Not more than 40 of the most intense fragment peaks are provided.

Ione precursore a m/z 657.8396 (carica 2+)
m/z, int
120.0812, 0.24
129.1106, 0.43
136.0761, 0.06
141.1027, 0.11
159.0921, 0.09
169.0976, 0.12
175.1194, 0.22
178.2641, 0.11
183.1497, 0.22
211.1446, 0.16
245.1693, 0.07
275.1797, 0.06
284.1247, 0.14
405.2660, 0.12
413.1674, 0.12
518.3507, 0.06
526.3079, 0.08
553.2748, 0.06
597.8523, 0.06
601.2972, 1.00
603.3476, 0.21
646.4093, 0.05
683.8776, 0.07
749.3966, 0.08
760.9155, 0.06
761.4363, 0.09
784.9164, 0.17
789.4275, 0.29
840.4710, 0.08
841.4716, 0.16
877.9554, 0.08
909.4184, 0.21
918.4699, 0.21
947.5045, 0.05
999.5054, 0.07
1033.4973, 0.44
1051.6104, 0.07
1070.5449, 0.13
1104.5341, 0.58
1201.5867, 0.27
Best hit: IPADEWSELVR (very strong, 99%)
Modifications: none; Molecular formula: C59H91N15O19; Calculated monoisotopic mass: 1313.6616 Da; Mass error: +2.3 ppm; Bonds covered: 7 of 10; From protein: Autoinducer transcriptional regulator protein (cinRch, Q2K653); Taxon: Rhizobium etli; Neutral mass: 1313.665 Da; Order taken from the database: S7-V10
Peaks accounted for:
ion	m/z
y1	175.1194
y5	603.3476
y6	789.4275
y7	918.4699
y8	1033.4973
y9	1104.5341
y10	1201.5867
y10²⁺	601.2972
b2	211.1446
a2	183.1497
internal PA-CO	141.1027
internal PA	169.0976
internal PAD	284.1247
internal PADE	413.1674
imm(W)	159.0921

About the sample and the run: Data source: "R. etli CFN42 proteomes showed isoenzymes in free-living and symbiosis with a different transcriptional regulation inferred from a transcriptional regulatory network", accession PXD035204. Species sampled: Rhizobium etli CFN 42. Sample conditions: strain: CFN42; material: free-living cells; setting: free-living culture; time: 6 h growth; medium: minimal medium with ammonium chloride and succinate. enzyme=trypsin. Which instrument and fragmentation? LTQ and HCD.